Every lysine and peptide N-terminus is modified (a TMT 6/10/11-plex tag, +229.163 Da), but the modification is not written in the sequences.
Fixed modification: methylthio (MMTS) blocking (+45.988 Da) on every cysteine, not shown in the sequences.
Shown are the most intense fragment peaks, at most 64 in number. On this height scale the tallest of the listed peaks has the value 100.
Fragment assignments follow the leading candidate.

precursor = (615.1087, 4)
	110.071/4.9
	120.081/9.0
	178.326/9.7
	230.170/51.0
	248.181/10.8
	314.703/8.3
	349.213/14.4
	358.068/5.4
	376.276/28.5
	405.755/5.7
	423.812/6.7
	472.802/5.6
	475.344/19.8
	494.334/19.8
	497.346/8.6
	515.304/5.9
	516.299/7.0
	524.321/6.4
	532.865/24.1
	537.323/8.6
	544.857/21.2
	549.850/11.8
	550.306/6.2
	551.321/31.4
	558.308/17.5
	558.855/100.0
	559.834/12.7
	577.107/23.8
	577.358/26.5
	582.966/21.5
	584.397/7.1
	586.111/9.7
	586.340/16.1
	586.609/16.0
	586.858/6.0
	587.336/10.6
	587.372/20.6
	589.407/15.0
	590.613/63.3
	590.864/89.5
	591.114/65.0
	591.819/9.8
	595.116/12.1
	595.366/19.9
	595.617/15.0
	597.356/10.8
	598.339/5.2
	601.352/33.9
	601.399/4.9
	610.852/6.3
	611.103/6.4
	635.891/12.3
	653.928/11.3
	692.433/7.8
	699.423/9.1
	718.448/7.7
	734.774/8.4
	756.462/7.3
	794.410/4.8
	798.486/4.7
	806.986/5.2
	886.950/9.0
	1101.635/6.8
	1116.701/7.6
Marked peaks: 376.276: y1, 423.812: y3++, 497.346: y4++, 532.865: y5++, 589.407: y6++, 653.928: y7++, 718.448: y8++, 314.703: b3++, 349.213: b4-H3PO4++, 405.755: b5-H3PO4++, 591.819: b8-H3PO4++, 590.613: parent-H3PO4++++, 610.852: parent-NH3++++, 120.081: imm. F, 230.170: intact tag, 590.864: parent-H3PO4++++ iso1, 591.114: parent-H3PO4++++ iso2, 611.103: parent-NH3++++ iso1
Best hit: RIES[+79.9663]LNEEIAFLKK
Estimated confidence: secure
Monoisotopic mass: 2456.4012 Da | Matched intensity: 40% | Cleavages seen: 8 of 13 | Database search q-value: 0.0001 | Neutral mass: 2456.406 Da

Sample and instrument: The biological source of the sample is Mus musculus. The sample: strain: C57BL/6J; material: quadriceps muscle; extract: TiO2 phosphopeptide enrichment (acetyl-lysine flow-through); sex: male; mixed groups: young, aged, aged + Corylin, pooled reference. Peptides were generated by digestion with trypsin. Analysis was carried out on Orbitrap Fusion Lumos.